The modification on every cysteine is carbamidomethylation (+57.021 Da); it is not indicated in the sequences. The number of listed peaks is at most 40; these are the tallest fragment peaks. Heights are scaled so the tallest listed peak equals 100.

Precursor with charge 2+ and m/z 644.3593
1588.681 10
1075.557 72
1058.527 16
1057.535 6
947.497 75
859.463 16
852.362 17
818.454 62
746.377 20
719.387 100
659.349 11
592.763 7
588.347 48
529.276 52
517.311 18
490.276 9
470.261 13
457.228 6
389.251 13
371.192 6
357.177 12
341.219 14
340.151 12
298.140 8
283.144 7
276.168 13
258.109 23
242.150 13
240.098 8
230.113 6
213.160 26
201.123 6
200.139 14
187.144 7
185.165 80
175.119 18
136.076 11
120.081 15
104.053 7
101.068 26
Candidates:
1) VIQEVMAQLTR [high, 99%]
Modified residues: none; Elemental formula: C55H98N16O17S; Calculated mass: 1286.7017 Da; Mass error: +1.9 ppm; Neutral mass: 1286.704 Da; Residues whose order the peaks leave open: V1-I2
Peak assignments: 175.119 [y1], 276.168 [y2], 389.251 [y3], 517.311 [y4], 588.347 [y5], 719.387 [y6], 818.454 [y7], 947.497 [y8], 1075.557 [y9], 213.160 [b2], 341.219 [b3], 470.261 [b4], 1058.527 [y9-17], 529.276 [y9-18^2], 185.165 [a2], 230.113 [QE-28 internal], 240.098 [QE-18 internal], 242.150 [IQ internal], 258.109 [QE internal], 357.177 [QEV internal], 371.192 [IQE internal], 104.053 [immonium M]

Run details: Organism of origin: Sordaria macrospora. Conditions of this sample: strain: R19027 (wild type); genotype: wild type; genome: PRJNA391581; material: mycelium; time: 7 days; medium: BMM liquid medium; method: trypsin digestion, pH 8. Proteins were subjected to digestion with trypsin.